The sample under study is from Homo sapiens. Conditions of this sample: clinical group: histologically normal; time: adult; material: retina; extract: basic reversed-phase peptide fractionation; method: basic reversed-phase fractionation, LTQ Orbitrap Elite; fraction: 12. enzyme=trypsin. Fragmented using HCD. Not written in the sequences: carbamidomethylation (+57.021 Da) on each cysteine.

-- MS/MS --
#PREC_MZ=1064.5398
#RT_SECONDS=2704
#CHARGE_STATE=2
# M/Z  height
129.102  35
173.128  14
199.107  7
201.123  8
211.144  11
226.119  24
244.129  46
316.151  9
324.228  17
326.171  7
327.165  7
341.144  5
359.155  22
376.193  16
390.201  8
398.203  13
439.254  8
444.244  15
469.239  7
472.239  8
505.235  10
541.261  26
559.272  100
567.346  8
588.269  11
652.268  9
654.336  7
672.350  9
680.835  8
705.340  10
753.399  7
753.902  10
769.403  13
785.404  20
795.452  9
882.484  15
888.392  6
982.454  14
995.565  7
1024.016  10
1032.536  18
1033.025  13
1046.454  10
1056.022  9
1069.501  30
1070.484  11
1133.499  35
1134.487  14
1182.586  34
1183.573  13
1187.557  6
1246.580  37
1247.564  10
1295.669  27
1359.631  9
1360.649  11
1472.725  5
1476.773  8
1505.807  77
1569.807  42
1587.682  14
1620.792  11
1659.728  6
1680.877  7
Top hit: SLDKDPLLLSGTHVM[Oxidation]EGSGR 0.99
PTMs: oxidation on M15 | Calculated mass: 2127.0630 Da | Error: +1.0 ppm | Backbone bonds with an ion: 13 of 19 | Stretches of unproven order: S1-L2, G11-T12, H13-V14, G17-R20
Identified fragments:
a2: 173.13
b2: 201.12
b3: 316.15
internal PLL: 324.23
internal DPL: 326.17
internal DKD: 359.16
y4: 376.19
internal DPLL: 439.25
b4: 444.24
internal LDKD: 472.24
y5: 505.24
b5-H2O: 541.26
b5: 559.27
y6-CH4SO: 588.27
y6: 652.27
y15-CH4SO++: 753.40
y15-CH4SO++ 13C: 753.90
b7: 769.40
y15++: 785.40
b8: 882.48
y8: 888.39
b9: 995.57
prec-CH4SO++: 1032.54
y10: 1046.45
prec-NH3++: 1056.02
y11-CH4SO: 1069.50
y11: 1133.50
y12-CH4SO: 1182.59
y12: 1246.58
y13-CH4SO: 1295.67
y14: 1472.73
y15-CH4SO: 1505.81
y15: 1569.81